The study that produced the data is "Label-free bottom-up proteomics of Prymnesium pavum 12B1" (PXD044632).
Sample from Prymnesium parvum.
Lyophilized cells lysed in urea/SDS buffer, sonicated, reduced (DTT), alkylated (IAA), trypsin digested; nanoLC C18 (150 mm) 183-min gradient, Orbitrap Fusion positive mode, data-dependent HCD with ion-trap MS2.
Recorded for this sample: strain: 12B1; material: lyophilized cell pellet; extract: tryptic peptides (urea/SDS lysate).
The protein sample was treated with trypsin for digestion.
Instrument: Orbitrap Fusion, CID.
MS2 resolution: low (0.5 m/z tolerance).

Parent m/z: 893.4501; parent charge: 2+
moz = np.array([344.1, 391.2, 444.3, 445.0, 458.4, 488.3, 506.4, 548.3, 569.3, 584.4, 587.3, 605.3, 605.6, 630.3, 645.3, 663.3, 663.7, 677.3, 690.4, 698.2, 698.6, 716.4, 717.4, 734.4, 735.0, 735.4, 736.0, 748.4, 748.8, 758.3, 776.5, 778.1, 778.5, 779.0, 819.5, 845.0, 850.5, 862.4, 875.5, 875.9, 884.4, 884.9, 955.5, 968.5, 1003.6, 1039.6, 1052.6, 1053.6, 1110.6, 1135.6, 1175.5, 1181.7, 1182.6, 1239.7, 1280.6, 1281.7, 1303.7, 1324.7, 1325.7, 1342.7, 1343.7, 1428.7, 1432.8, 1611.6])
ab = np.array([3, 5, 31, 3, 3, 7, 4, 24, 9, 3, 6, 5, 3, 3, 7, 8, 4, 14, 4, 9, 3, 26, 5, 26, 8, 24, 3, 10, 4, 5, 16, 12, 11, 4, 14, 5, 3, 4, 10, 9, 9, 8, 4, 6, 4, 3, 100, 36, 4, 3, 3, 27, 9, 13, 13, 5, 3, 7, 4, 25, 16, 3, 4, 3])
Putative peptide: STVAFVEPPLDSVPGDR 90%
Mods: none
Precursor error: -4.9 ppm
Bond coverage: 6 of 16
Measured neutral mass: 1784.886 Da
Explained peaks:
y4: 444.3
y6: 630.3
y9: 955.5
y10: 1052.6
y11: 1181.7
y12: 1280.6
b5: 506.4
b6: 605.3
b7: 734.4
b13: 1342.7
b5-H2O: 488.3
b6-H2O: 587.3
b7-H2O: 716.4
b13-H2O: 1324.7
p-H2O++: 884.4
y10 13C: 1053.6
y11 13C: 1182.6
y12 13C: 1281.7
b13-H2O 13C: 1325.7
b13 13C: 1343.7